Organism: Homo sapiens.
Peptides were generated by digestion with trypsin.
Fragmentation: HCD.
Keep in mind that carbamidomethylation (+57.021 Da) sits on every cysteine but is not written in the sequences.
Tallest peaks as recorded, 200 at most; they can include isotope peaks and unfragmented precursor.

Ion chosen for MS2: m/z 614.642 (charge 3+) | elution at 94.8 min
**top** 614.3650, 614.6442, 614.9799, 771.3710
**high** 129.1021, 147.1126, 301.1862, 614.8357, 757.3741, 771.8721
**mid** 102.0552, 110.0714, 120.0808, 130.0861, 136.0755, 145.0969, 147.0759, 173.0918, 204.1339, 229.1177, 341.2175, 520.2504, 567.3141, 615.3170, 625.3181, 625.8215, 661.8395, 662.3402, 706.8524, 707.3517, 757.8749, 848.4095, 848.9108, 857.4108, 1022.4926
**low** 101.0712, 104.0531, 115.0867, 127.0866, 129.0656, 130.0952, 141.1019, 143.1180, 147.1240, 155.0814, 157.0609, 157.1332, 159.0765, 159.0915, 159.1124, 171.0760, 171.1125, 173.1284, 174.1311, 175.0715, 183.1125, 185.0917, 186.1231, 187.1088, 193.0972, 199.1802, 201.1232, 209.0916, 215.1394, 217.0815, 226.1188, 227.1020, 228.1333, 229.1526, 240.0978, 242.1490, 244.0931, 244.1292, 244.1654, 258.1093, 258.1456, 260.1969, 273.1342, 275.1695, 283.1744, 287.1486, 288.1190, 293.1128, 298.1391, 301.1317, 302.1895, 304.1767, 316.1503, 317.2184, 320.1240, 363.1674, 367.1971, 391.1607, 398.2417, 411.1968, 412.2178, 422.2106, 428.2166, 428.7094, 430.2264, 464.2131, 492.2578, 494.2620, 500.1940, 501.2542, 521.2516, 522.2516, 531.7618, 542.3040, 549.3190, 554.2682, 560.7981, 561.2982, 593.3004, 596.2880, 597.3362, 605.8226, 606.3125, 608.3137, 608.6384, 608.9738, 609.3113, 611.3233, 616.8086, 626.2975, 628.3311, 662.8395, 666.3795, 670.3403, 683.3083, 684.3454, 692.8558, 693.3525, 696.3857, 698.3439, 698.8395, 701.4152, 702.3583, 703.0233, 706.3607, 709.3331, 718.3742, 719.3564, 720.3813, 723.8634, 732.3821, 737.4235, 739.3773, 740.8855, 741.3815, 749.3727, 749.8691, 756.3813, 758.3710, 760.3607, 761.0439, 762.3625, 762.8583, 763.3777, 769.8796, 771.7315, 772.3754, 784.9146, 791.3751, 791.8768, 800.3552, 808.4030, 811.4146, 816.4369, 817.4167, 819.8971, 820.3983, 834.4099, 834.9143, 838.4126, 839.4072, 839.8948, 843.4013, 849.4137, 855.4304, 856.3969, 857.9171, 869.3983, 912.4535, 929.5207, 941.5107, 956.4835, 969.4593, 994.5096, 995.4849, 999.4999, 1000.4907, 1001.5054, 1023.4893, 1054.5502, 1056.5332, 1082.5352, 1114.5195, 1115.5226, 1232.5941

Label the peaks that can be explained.
y1 +K (147.1126), y2 +G (204.1339), y3 +P (301.1862), y4 +E (430.2264), y7 +FEY (869.3983), y11++ (661.8395), y13++ +SE (769.8796), b2 +FR (304.1767), b4 +SE (520.2504), b9++ (560.7981), b10++ +E (625.3181), b11++ +Y (706.8524), b12++ +E (771.3710), b13++ +P (819.8971), b14++ +G (848.4095), y1-H2O (129.1021), y1-NH3 (130.0861), y2-H2O (186.1231), y2-NH3 (187.1088), y3-H2O (283.1744), y4-H2O (412.2178), b2-NH3 (287.1486), b6-NH3 (756.3813), b7-NH3 (843.4013), b7-NH3++ (422.2106), b10-NH3 (1232.5941), b10-NH3++ (616.8086), b11-NH3++ (698.3439), b12-H2O++ (762.3625), b12-NH3++ (762.8583), b14-H2O++ (839.4072), b14-NH3++ (839.8948), a4 (492.2578), p-H2O+++ (608.6384), p+++ (614.6442), internal-PG-CO (127.0866), internal-PG (155.0814), internal-SI-CO (173.1284), internal-SI-H2O (183.1125), internal-SI (201.1232), internal-EP-H2O (209.0916), internal-SE (217.0815), internal-EP (227.1020), internal-EY (293.1128), immonium E (102.0552), immonium F (120.0808), immonium Y (136.0755), internal-SI-CO M+1 (174.1311), y3 M+1 (302.1895), b4 M+1 (521.2516), b4 M+2 (522.2516), p-H2O+++ M+1 (608.9738), p-H2O+++ M+2 (609.3113), p+++ M+1 (614.9799), p+++ M+2 (615.3170), b10++ M+1 (625.8215), y11++ M+1 (662.3402), y11++ M+2 (662.8395), b11-NH3++ M+1 (698.8395), b11++ M+1 (707.3517), b12++ M+1 (771.8721), b12++ M+2 (772.3754), b14++ M+1 (848.9108), b14++ M+2 (849.4137)

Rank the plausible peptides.
  FRSEPRSIFEYEPGK 99%
Probable second peptide in the scan: TADGFAVPEPPK [z=2] - b2 (173.0918), y2 (244.1654), b3 (288.1190), y3 (341.2175), y5 (567.3141), y6 (666.3795), y9 (941.5107), y10 (1056.5332)